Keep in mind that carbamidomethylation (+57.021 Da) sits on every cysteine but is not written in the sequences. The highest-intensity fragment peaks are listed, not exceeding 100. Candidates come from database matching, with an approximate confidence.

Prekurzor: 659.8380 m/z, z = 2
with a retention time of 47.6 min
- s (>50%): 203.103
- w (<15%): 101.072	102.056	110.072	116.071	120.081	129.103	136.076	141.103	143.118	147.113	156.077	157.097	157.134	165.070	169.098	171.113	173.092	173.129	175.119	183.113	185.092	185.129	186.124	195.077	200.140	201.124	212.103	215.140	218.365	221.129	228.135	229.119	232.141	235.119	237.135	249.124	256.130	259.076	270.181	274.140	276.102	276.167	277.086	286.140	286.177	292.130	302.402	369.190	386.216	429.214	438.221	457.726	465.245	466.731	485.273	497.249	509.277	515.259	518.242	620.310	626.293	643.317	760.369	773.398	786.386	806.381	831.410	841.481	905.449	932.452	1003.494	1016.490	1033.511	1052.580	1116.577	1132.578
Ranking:
  M[+15.9949]QK[+114.0429]EITALAPS (0.99)
Modifications: oxidation on M1 and a diglycine remnant of ubiquitin on K3
Formula: C55H95N15O20S
Calculated mass: 1317.6599 Da
Cleavages seen: 6 of 10
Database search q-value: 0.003
Observed mass: 1317.661 Da
Termini: one end was not made by the enzyme
Interpreted peaks:
- 203.103: y2
- 274.140: y3
- 169.098: internal AP
- 101.072: imm(Q)
- 141.103: internal AP-CO
- 466.731: b7++
- 932.452: b7
- 457.726: b7-H2O++
- 185.129: internal AL
- 185.092: y2-H2O
- 173.092: internal TA
- 276.102: b2
- 760.369: b5
- 212.103: b2-CH4SO
- 1116.577: b9
- 157.134: internal AL-CO
- 1052.580: b9-CH4SO
- 259.076: b2-NH3
- 215.140: internal IT
- 256.130: y3-H2O
- 485.273: internal K[+114.0429]EI
- 286.177: internal ITA
- 518.242: b3
- 102.056: imm(E)

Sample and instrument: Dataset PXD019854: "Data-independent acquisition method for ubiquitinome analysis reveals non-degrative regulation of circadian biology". Source species: Homo sapiens. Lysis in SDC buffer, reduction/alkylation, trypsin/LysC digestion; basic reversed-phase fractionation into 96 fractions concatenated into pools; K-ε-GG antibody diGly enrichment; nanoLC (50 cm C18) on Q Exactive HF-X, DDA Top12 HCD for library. Sample conditions: strain: U2OS; material: cells; treatment: MG132 (proteasome inhibitor); dose: 10 µM; time: 4 h; medium: DMEM with 10% fetal bovine serum; extract: diGly (K-ε-GG) antibody enrichment; fraction: pool P2. Enzyme: trypsin. The experiment used HCD for fragmentation.